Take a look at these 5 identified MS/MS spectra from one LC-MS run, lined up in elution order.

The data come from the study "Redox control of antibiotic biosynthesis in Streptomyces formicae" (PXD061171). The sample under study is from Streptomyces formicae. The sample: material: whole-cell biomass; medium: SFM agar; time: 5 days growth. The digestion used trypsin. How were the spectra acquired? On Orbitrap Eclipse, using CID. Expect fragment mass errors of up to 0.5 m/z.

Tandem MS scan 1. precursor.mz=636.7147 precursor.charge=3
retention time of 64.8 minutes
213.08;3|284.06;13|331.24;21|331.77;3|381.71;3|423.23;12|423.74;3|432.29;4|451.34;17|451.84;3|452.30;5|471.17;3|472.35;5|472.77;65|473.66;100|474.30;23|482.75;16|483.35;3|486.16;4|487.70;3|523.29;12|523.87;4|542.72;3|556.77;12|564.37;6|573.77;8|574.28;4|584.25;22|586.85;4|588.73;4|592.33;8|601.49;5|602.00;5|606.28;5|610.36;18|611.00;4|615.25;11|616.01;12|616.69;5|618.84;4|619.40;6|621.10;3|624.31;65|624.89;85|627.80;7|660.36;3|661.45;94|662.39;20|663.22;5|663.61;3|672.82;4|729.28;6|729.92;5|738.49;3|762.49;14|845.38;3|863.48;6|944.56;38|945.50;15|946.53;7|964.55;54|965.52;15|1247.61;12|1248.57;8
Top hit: (tmtpro)-TVSAVTTPDAPIK(tmtpro)
How sure: 99%
Lower-ranked matches: none close
Fragment assignments: 331.24 = y3++, 423.23 = b6-H2O++, 432.29 = b6++, 451.34 = y1, 472.77 = y6++, 473.66 = b7-H2O++, 482.75 = b7++, 523.29 = y7++, 573.77 = y8++, 588.73 = b9++, 592.33 = b3, 624.31 = b10++, 661.45 = y3, 662.39 = y3 M+1, 672.82 = b11++, 762.49 = b5, 863.48 = b6, 944.56 = y6, 945.50 = y6 M+1, 964.55 = b7, 965.52 = b7 M+1, 1247.61 = b10, 1248.57 = b10 M+1

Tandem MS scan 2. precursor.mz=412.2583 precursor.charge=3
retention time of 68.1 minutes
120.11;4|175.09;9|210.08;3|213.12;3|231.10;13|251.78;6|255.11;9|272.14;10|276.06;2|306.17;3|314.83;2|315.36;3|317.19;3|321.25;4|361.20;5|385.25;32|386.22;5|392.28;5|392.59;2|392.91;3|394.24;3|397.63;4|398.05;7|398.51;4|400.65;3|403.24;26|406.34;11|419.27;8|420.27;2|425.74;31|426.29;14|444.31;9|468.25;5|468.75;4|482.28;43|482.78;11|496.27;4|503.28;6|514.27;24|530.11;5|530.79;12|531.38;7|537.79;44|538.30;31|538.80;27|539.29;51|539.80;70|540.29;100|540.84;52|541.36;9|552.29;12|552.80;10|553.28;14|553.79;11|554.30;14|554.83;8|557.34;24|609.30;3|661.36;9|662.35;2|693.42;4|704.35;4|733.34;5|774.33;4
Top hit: (tmtpro)-RLFELPR
How sure: 99%
Lower-ranked matches: none close
Fragment assignments: 120.11 = imm F, 175.09 = y1, 231.10 = b1++, 255.11 = y2-NH3, 272.14 = y2, 385.25 = y3, 386.22 = y3 M+1, 406.34 = precursor-H2O+++, 425.74 = b4++, 482.28 = b5++, 514.27 = y4, 530.79 = b6++, 557.34 = b2-NH3, 661.36 = y5, 662.35 = y5 M+1, 693.42 = a3, 774.33 = y6

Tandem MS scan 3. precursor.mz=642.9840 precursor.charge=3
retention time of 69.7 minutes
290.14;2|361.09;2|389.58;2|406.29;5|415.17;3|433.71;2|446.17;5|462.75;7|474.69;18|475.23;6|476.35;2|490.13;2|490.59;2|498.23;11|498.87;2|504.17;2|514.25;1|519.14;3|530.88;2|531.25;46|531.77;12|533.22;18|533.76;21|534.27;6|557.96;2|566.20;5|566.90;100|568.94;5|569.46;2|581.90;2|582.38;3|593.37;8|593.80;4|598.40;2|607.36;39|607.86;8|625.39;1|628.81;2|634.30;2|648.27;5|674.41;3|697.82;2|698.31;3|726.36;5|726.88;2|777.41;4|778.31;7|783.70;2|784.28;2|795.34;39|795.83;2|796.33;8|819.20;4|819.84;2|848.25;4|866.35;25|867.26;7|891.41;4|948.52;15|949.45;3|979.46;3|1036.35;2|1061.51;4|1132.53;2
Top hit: (tmtpro)-AESADLGIAFDGDADR
How sure: 99%
Lower-ranked matches: none close
Fragment assignments: 361.09 = y3, 474.69 = b7++, 531.25 = b8++, 533.22 = y5, 566.90 = b9++, 648.27 = y6, 726.36 = b12++, 777.41 = y7-H2O, 795.34 = y7, 866.35 = y8, 867.26 = y8 M+1, 891.41 = b6, 948.52 = b7, 949.45 = b7 M+1, 979.46 = y9, 1061.51 = b8

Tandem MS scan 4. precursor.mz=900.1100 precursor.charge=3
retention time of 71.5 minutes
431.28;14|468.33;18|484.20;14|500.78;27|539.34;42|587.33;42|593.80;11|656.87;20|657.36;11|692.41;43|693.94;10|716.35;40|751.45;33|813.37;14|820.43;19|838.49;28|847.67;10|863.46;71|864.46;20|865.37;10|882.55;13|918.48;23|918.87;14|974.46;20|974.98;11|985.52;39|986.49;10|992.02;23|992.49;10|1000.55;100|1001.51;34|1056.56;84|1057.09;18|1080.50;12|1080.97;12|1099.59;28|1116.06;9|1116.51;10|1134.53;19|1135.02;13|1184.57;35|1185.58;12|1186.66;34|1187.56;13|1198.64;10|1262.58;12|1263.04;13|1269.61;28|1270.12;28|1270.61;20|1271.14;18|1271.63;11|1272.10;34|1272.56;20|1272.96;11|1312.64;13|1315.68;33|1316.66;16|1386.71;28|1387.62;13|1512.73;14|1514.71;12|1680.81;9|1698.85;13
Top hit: (tmtpro)-YAPDSFAQQAESVHFEGVQQR
How sure: 99%
Lower-ranked matches: none close
Fragment assignments: 431.28 = y3, 468.33 = b1, 500.78 = y8++, 539.34 = b2, 587.33 = y5, 593.80 = y10++, 692.41 = b10++, 693.94 = y12++, 716.35 = y6, 751.45 = b4, 820.43 = b5-H2O, 838.49 = b5, 863.46 = y7, 864.46 = y7 M+1, 918.48 = b14++, 974.46 = y17++, 985.52 = b6, 986.49 = b6 M+1, 992.02 = b15++, 1000.55 = y8, 1001.51 = y8 M+1, 1056.56 = b7 or b16++, 1080.50 = y19++, 1099.59 = y9, 1116.51 = y20++, 1134.53 = b18++, 1184.57 = b8, 1185.58 = b8 M+1, 1186.66 = y10, 1187.56 = y10 M+1, 1198.64 = b19++, 1263.04 = b20++, 1312.64 = b9, 1315.68 = y11, 1316.66 = y11 M+1, 1386.71 = y12, 1387.62 = y12 M+1, 1512.73 = b11, 1514.71 = y13, 1680.81 = b13-H2O, 1698.85 = b13

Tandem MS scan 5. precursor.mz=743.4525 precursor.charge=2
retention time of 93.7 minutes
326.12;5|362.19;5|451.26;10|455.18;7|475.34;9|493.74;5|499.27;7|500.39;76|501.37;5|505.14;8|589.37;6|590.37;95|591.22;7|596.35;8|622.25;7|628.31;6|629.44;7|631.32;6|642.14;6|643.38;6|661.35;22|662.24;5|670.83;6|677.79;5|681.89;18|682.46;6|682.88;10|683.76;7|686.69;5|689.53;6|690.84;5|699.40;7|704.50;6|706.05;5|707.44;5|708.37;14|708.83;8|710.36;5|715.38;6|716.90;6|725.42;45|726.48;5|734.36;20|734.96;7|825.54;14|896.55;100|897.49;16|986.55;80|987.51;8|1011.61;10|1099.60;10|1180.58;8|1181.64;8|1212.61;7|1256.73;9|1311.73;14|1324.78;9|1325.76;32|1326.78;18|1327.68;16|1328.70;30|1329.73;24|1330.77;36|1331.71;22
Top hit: (tmtpro)-GLDAPLDLIVR
How sure: 99%
Lower-ranked matches: none close
Fragment assignments: 362.19 = b1, 475.34 = b2, 500.39 = y4, 501.37 = y4 M+1, 590.37 = b3, 591.22 = b3 M+1, 661.35 = b4, 662.24 = b4 M+1, 734.36 = precursor-H2O++, 825.54 = y7, 896.55 = y8, 897.49 = y8 M+1, 986.55 = b7, 987.51 = b7 M+1, 1011.61 = y9, 1099.60 = b8, 1212.61 = b9, 1311.73 = b10